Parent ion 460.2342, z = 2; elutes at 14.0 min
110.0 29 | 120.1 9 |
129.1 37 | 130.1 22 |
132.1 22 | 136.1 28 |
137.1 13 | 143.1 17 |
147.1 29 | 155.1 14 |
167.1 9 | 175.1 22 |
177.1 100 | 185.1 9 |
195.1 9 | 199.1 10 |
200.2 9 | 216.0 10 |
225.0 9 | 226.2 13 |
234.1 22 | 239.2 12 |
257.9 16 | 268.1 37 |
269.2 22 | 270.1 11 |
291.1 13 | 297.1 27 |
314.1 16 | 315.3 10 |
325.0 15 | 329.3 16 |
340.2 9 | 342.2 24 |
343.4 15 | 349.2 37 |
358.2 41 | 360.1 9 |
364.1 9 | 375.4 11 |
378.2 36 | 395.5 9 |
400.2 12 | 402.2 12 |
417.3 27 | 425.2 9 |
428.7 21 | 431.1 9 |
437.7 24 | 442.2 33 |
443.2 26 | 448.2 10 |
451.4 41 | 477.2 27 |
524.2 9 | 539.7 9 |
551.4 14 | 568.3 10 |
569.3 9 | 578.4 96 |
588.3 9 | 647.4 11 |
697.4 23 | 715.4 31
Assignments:
y1 147.1
y2 234.1
y3 291.1
y4 378.2
y5 477.2
y6 578.4
y7 715.4
y7^2 358.2
b2 342.2
b3 443.2
y1-H2O 129.1
y7-H2O 697.4
b3-H2O 425.2
a1 177.1
a2 314.1
p-H2O^2 451.4
immonium H 110.0
immonium F 120.1
Candidate peptides:
1) (+57.02)-FHTVSGSK - 0.85
Modifications: carbamidomethylation on the N-terminus
Chemical formula: C40H62N12O13
Error: -2.3 ppm
Share of listed intensity explained: 46%
Backbone bonds with an ion: 7 of 7
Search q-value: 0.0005
Observed mass: 918.454 Da

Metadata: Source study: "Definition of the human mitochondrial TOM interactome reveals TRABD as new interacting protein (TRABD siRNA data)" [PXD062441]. Sample source (organism): Homo sapiens. Sample conditions: strain: HEK293 Flp-In T-REx; material: whole cell lysate; medium: SILAC DMEM high glucose with 10% dialyzed FBS; time: 72 h after siRNA transfection; silac mix: TRABD siRNA versus non-targeting siRNA. enzyme=trypsin. MS/MS on Orbitrap Ascend, fragmentation by HCD. MS2 resolution: low (0.5 m/z tolerance).